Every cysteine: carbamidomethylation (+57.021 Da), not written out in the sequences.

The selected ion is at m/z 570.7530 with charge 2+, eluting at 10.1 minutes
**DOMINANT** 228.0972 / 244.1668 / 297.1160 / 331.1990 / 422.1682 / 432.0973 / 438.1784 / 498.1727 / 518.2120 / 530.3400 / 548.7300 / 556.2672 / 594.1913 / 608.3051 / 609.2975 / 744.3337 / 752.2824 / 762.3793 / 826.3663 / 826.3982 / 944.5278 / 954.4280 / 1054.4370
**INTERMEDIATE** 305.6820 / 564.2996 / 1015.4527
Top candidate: ADQAM[Oxidation]YNSPK, near certain, 99%
Modifications: oxidation on M5; Monoisotopic mass: 1139.4917 Da; Error: -0.2 ppm; Intensity explained: 27%; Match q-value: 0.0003
Explained peaks:
b3-H2O: 297.1160
y3: 331.1990
y5: 608.3051
y8: 954.4280
y7-CH4SO: 762.3793
y2: 244.1668
y7: 826.3663

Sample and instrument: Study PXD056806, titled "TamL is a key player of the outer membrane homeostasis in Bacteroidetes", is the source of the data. Species: Flavobacterium johnsoniae. The peptides come from proteins digested with trypsin. Analysis was carried out on timsTOF Pro.